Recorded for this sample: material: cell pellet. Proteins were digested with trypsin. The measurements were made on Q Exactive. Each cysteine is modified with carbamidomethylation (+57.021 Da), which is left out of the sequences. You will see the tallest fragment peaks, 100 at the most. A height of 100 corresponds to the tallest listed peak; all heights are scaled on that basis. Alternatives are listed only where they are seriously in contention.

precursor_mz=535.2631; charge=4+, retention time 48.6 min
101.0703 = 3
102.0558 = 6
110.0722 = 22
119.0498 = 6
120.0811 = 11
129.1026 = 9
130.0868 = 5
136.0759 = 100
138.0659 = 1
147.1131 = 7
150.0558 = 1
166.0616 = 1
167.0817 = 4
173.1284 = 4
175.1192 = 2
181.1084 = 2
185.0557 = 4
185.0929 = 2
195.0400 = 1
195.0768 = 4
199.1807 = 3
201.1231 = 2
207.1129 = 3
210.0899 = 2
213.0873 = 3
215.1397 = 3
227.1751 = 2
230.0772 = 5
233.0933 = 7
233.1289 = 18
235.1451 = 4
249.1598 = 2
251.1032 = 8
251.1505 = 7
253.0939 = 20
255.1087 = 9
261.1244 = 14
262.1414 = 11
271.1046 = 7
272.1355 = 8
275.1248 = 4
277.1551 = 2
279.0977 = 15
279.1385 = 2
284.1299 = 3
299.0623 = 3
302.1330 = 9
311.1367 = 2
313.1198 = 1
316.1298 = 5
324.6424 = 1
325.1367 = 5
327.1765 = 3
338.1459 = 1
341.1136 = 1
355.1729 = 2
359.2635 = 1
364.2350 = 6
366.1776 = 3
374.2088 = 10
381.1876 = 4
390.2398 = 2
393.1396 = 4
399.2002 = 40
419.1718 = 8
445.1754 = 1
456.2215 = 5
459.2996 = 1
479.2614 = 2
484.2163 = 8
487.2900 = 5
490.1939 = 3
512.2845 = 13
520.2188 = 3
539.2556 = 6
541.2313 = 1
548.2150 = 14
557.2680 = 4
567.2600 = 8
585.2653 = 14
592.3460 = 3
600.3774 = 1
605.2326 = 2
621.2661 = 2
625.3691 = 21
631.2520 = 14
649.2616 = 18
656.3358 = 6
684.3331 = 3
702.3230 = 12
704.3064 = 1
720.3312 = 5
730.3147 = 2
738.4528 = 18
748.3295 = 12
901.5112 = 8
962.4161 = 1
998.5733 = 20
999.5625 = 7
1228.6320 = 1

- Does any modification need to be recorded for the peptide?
  Yes, it is modified: oxidation on M3.

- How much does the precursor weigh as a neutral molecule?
  The neutral mass is 2137.023 Da, from (m/z − 1.00728) × 4.

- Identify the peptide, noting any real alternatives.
  DRM(ox)ETVYDNPYILIHDK, 0.99

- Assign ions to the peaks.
  147.1131: y1 +K
262.1414: y2 +D
399.2002: y3 +H
512.2845: y4 +I
625.3691: y5 +L
738.4528: y6 +I
901.5112: y7 +Y
998.5733: y8 +P
272.1355: b2 +DR
419.1718: b3 +M(ox)
210.0899: b3 2+
548.2150: b4 +E
649.2616: b5 +T
325.1367: b5 2+
748.3295: b6 +V
129.1026: y1-H2O
130.0868: y1-NH3
381.1876: y3-H2O
255.1087: b2-NH3
355.1729: b3-CH4SO
484.2163: b4-CH4SO
585.2653: b5-CH4SO
631.2520: b5-H2O
316.1298: b5-H2O 2+
684.3331: b6-CH4SO
730.3147: b6-H2O
520.2188: a4
621.2661: a5
173.1284: internal-TV-CO
199.1807: internal-IL-CO
201.1231: internal-TV
227.1751: internal-IL
230.0772: internal-DN
233.1289: internal-PY-CO
249.1598: internal-YI-CO
251.1032: internal-YD-CO
251.1505: internal-IH
253.0939: internal-HD
261.1244: internal-PY
277.1551: internal-YI
279.0977: internal-YD
364.2350: internal-LIH
366.1776: internal-IHD
374.2088: internal-PYI
390.2398: internal-YIL
393.1396: internal-YDN
479.2614: internal-LIHD
487.2900: internal-PYIL
490.1939: internal-YDNP
600.3774: internal-PYILI
102.0558: imm E
110.0722: imm H
136.0759: imm Y